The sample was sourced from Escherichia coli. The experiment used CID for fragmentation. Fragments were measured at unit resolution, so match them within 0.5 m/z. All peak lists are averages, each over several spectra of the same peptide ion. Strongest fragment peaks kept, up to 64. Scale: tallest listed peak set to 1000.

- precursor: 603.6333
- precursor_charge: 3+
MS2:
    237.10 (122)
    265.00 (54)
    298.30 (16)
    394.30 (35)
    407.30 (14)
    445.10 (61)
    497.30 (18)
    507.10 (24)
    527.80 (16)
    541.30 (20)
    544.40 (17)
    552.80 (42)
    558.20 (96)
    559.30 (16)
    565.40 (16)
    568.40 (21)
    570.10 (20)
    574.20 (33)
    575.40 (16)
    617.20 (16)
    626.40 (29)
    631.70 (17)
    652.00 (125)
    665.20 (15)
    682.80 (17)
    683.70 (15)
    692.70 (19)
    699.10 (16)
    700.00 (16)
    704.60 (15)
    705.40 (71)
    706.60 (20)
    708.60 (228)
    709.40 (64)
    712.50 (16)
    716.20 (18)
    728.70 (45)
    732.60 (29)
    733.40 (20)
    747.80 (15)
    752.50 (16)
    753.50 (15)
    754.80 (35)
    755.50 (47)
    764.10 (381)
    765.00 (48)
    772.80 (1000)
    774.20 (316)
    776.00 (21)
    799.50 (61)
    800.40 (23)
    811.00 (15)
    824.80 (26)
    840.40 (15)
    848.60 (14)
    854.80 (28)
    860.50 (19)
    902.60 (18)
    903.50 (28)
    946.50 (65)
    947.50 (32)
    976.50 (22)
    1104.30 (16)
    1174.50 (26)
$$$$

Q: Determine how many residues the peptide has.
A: The peptide has 15 residues.

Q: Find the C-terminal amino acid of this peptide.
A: Alanine [A].

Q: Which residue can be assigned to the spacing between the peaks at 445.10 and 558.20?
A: The spacing of 113.10 matches leucine or isoleucine (L/I), whose residue mass is 113.08.

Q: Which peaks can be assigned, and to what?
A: 445.10 = y4 | 558.20 = y5 | 705.40 = y6 | 1174.50 = y10 | 652.00 = y11^2 | 708.60 = y12^2 | 772.80 = y13^2 | 265.00 = b2 | 394.30 = b3 | 507.10 = b4 | 976.50 = b8 | 552.80 = b9^2 | 626.40 = b10^2 | 824.80 = b13^2 | 764.10 = y13-H2O^2 | 237.10 = a2 | 559.30 = y5+i | 706.60 = y6+i

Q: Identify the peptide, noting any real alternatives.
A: TYEIKPDEQFLFHAA
ID confidence: 99%
Could also be: n/a

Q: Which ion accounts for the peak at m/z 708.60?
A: Assignment for m/z 708.60: y12^2, i.e. the last 12 residues (IKPDEQFLFHAA), charge 2+.